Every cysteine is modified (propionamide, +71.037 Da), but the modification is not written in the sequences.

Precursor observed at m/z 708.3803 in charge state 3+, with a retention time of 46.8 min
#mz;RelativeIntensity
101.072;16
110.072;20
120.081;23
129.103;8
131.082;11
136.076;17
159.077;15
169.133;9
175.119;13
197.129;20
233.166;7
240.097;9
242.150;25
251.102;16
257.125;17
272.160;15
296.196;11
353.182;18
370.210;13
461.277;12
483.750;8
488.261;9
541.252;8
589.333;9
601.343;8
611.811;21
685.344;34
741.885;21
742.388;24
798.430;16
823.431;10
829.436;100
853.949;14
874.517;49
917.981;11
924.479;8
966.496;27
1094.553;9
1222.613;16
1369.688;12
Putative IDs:
1. SAIQQLLFGAQHPMLQQGR | 99%
Elemental formula: C93H151N29O26S
Calculated monoisotopic mass: 2122.1106 Da
Matched intensity: 70%
Bond coverage: 12 of 18
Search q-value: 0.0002
Neutral mass: 2122.119 Da
Order not shown by the fragments: S1-A2, G9-A10, P13-M14, Q16-G18
Peak assignments:
- imm. Q, 101.072
- imm. H, 110.072
- imm. F, 120.081
- a2, 131.082
- b2, 159.077
- y1, 175.119
- internal-IQ, 242.150
- internal-QQ, 257.125
- b3, 272.160
- internal-IQQ, 370.210
- y8^2, 483.750
- y4, 488.261
- y5, 601.343
- y11^2, 611.811
- y12^2, 685.344
- y13^2, 741.885
- y13^2 iso1, 742.388
- y14^2, 798.430
- y7, 829.436
- y15-NH3^2, 853.949
- y16-NH3^2, 917.981
- y8, 966.496
- y9, 1094.553
- y11, 1222.613
- y12, 1369.688

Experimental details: Proteolysis was carried out with trypsin. Acquisition instrument: Q Exactive.